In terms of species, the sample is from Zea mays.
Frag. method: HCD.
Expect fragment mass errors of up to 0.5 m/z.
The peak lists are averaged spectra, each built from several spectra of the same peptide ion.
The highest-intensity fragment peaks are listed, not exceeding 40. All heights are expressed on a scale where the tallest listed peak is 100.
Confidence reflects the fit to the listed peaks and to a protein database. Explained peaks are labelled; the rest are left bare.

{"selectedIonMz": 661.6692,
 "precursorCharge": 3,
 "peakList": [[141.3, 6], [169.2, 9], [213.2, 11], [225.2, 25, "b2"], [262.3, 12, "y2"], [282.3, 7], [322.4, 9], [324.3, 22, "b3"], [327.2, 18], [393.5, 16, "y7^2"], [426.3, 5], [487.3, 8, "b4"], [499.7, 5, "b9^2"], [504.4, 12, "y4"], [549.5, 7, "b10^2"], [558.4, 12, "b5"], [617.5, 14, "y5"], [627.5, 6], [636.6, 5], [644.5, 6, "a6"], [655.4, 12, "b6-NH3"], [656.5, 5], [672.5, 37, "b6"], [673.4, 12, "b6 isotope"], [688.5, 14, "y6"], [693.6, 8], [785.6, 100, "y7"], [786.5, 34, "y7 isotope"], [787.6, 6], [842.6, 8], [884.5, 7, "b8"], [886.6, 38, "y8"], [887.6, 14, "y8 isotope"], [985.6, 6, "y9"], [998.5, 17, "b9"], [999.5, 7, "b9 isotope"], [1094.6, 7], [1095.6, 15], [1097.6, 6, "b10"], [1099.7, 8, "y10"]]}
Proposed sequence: SHVYANPDNVTPAIIESR (0.99)
Modifications: none | Monoisotopic mass: 1981.9858 Da